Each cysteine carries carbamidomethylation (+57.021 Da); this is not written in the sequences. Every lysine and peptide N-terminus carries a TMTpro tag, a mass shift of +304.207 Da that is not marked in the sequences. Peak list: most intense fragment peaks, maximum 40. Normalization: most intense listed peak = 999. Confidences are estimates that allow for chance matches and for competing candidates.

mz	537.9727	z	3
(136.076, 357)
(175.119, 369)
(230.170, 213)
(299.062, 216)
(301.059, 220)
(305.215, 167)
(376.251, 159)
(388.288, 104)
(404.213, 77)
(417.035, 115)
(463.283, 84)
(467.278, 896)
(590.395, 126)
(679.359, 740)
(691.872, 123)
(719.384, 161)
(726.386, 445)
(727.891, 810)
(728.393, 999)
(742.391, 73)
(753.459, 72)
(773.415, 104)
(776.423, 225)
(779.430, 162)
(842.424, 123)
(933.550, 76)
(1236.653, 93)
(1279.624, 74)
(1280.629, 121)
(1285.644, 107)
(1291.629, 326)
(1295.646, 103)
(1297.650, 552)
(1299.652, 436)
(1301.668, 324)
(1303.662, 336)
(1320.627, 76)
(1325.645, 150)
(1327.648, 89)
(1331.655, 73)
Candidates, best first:
  ASTDYYKR (very high)
Calculated monoisotopic mass: 1610.8914 Da
Matched intensity: 32%
Backbone bonds with an ion: 5 of 7
Source protein: Pyruvate dehydrogenase E1 component subunit alpha, somatic form, mitochondrial (Pdha1, P35486)
Taxon: Mus musculus
Precursor neutral mass: 1610.896 Da
Cleavage: one end was not made by the enzyme
Order not shown by the fragments: T3-D4, Y6-K7
Fragment ions: 175.119 [y1] | 933.550 [y4] | 467.278 [y4^2] | 1236.653 [y7] | 376.251 [b1] | 463.283 [b2] | 679.359 [b4] | 842.424 [b5] | 590.395 [y2-17] | 753.459 [y3-17] | 136.076 [Y immonium] | 305.215 [cleaved tag]

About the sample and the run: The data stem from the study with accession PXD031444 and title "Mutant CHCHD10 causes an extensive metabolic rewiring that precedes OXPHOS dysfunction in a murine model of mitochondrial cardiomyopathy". The sample originates from Mus musculus. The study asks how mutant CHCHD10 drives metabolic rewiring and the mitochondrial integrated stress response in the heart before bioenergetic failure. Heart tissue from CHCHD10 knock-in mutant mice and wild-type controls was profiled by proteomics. Conditions of this sample: material: heart. enzyme=trypsin. Spectra were acquired by HCD fragmentation; the instrument was Orbitrap Fusion Lumos.